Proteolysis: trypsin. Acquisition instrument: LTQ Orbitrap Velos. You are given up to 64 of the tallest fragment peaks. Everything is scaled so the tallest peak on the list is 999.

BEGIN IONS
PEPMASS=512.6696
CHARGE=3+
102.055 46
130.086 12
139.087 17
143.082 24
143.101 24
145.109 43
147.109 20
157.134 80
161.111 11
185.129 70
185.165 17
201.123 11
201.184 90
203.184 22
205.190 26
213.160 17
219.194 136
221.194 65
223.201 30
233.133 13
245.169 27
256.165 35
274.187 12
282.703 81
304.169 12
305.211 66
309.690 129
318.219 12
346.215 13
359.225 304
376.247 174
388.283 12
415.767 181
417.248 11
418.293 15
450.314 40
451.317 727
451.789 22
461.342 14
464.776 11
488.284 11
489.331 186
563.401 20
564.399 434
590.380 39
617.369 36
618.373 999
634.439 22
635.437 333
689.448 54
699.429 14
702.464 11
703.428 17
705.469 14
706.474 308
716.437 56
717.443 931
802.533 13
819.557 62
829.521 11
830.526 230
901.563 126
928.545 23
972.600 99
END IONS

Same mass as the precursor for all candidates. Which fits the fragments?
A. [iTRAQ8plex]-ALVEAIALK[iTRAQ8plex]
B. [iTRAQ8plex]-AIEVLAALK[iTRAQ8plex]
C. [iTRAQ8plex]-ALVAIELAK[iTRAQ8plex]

The answer is [iTRAQ8plex]-AIEVLAALK[iTRAQ8plex], option B. b and y ion matches: 11 for A, 14 for B and 6 for C.

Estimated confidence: firm, 99%
Marked peaks:
  102.055 imm E
  143.082 internal-AA
  157.134 internal-LA-CO
  185.129 internal-LA
  185.165 internal-VL-CO
  213.160 internal-VL
  256.165 internal-LAA
  274.187 y2-NH3++
  282.703 y2++
  305.211 intact tag
  318.219 y3++
  376.247 b1+
  451.317 y1+
  461.342 a2+
  489.331 b2+
  564.399 y2+
  590.380 a3+
  618.373 b3+
  635.437 y3+
  689.448 y4-NH3+
  699.429 b4-H2O+
  706.474 y4+
  717.443 b4+
  802.533 y5-NH3+
  819.557 y5+
  830.526 b5+
  901.563 b6+
  972.600 b7+